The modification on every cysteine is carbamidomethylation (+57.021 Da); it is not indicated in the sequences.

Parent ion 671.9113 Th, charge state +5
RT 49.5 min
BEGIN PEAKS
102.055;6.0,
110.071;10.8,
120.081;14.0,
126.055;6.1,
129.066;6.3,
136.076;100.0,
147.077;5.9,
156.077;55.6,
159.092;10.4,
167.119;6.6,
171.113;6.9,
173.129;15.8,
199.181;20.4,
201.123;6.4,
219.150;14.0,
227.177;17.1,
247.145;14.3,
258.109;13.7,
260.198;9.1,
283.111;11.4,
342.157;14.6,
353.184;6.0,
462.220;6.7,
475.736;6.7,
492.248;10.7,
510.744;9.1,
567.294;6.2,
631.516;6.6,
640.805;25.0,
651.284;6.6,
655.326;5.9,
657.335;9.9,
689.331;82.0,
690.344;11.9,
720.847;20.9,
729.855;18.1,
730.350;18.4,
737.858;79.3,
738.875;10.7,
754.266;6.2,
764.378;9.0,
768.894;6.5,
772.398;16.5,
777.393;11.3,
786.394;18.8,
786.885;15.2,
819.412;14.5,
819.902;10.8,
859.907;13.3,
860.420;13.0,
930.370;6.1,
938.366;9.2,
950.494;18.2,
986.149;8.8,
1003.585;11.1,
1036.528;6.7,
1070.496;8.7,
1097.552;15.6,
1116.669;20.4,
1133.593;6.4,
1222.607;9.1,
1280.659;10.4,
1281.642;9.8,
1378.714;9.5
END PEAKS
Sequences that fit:
- EQLSDHFKDVMAGLM(+15.99)YPPPLYDAHELWH [about even]
- EQLSDHFKDVM(+15.99)AGLMYPPPLYDAHELWH [less likely]
Too few site-determining ions to place the modification firmly.
Protein match: Annexin A10 (ANXA10, Q9UJ72)
Position in protein: 73-100
Organism: Homo sapiens
Observed mass: 3354.520 Da
What each peak is, taking the likeliest candidate: y1 = 156.077; y2 = 342.157; y10(2+) = 640.805; y11(2+) = 689.331; y12(2+) = 737.858; y12(3+) = 492.248; b2 = 258.109; b14(2+) = 786.394; b15(2+) = 859.907; b3-18 = 353.184; b13-18(2+) = 720.847; a1 = 102.055; int AG = 129.066; int GL = 171.113; int LS-28 = 173.129; int LS = 201.123; H immonium = 110.071; F immonium = 120.081; Y immonium = 136.076; W immonium = 159.092

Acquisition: Taxon: Homo sapiens. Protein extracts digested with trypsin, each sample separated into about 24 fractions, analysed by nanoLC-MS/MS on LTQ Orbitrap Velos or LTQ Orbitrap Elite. Which fragmentation method? HCD.